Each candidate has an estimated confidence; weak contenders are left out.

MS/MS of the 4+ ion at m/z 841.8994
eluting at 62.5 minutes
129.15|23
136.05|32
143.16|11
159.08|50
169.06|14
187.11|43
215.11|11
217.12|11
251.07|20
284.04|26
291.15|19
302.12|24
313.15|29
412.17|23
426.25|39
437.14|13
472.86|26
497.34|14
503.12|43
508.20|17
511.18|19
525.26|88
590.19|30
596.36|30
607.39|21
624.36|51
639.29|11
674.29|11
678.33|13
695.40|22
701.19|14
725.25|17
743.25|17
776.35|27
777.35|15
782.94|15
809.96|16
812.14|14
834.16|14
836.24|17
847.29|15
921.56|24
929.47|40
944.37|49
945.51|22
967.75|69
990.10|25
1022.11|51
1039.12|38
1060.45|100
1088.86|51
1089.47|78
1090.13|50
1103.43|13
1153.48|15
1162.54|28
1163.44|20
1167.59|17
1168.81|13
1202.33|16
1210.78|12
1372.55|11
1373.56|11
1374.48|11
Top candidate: VSDYDGYNQFVVHRSPQPLMSPAWSPDGSK
How sure: very strong, 99%
Molecular formula: C150H218N40O47S | Matched intensity: 57% | Order taken from the database: G6-F10, V12-Q17, P18-L19, P26-D27, G28-K30
Fragment assignments: 291.15 (y3), 503.12 (y5), 590.19 (y6), 776.35 (y7), 847.29 (y8), 944.37 (y9), 472.86 (y9 2+), 1162.54 (y11), 1372.55 (y13), 1039.12 (y19 2+), 1088.86 (y20 2+), 929.47 (y25 3+), 967.75 (y26 3+), 1022.11 (y27 3+), 1060.45 (y28 3+), 1089.47 (y29 3+), 187.11 (b2), 302.12 (b3), 1167.59 (b20 2+), 129.15 (y1-H2O), 217.12 (y2-NH3), 169.06 (b2-H2O), 284.04 (b3-H2O), 136.05 (immonium Y), 159.08 (immonium W), 777.35 (y7 isotope), 945.51 (y9 isotope), 1163.44 (y11 isotope), 1373.56 (y13 isotope)

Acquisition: enzyme=trypsin. Acquisition details: instrument Orbitrap Fusion, fragmentation HCD. Fragment m/z values are accurate only to about 0.5.